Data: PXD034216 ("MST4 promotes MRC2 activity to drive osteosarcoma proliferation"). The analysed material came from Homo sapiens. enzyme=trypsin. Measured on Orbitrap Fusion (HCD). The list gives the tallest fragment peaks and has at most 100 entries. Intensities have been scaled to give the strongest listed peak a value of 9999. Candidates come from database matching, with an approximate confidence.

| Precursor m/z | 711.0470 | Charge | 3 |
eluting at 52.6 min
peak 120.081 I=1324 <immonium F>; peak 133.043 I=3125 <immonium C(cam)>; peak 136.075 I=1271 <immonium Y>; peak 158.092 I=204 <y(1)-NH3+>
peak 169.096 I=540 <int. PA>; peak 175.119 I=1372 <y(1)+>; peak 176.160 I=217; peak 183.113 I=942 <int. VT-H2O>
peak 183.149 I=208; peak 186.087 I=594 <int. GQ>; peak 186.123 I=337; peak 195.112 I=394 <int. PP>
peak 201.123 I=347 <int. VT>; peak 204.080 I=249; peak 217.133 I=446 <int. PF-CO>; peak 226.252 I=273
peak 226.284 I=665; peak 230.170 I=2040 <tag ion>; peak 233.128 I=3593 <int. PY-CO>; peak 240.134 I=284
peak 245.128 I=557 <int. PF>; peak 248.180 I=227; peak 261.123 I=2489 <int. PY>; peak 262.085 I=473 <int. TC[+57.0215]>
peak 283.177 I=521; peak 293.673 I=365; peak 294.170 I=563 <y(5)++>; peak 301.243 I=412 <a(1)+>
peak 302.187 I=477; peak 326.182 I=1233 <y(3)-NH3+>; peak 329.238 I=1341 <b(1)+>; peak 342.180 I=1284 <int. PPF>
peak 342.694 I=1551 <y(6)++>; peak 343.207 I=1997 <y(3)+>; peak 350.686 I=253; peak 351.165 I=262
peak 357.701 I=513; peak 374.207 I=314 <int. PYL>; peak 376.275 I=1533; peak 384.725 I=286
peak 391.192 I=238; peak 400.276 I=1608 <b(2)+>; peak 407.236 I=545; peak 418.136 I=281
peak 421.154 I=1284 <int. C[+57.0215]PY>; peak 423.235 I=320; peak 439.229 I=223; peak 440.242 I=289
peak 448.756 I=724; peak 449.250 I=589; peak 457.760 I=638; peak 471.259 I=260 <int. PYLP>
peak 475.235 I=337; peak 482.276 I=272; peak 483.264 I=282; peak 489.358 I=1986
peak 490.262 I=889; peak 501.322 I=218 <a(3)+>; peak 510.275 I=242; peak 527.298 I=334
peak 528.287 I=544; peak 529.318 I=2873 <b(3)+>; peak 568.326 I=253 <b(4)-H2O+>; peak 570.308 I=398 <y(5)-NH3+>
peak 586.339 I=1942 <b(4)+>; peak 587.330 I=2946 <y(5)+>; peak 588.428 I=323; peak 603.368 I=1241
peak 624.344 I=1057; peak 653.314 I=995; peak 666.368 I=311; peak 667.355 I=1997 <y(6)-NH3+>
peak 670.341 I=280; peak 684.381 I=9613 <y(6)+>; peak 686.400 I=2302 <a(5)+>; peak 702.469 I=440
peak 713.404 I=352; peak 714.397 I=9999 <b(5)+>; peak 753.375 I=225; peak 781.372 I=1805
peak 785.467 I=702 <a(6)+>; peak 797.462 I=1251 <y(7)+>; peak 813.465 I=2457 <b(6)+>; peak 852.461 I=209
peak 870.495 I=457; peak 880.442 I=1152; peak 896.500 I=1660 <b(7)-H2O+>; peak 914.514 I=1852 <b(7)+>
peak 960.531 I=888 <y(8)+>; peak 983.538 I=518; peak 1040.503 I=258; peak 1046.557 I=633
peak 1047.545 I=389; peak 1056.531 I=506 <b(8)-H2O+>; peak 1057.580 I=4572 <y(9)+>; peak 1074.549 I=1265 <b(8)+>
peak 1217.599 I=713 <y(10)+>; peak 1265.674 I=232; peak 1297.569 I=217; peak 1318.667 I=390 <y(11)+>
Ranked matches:
- [+229.1629]-VAEGQVTC[+57.0215]PYLPPFPAR (confidence 99%)
Modified residues: a TMT 6/10/11-plex tag on the N-terminus and carbamidomethylation on C8
Chemical formula: C95[13C]4H152N23[15N]O26S
Calculated mass: 2130.1135 Da
Share of listed intensity explained: 75%
Cleavages seen: 14 of 16
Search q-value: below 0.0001
Protein match: Large ribosomal subunit protein mL38 (MRPL38, Q96DV4)
Organism: Homo sapiens
Residues whose order the peaks leave open: P13-F14, P15-A16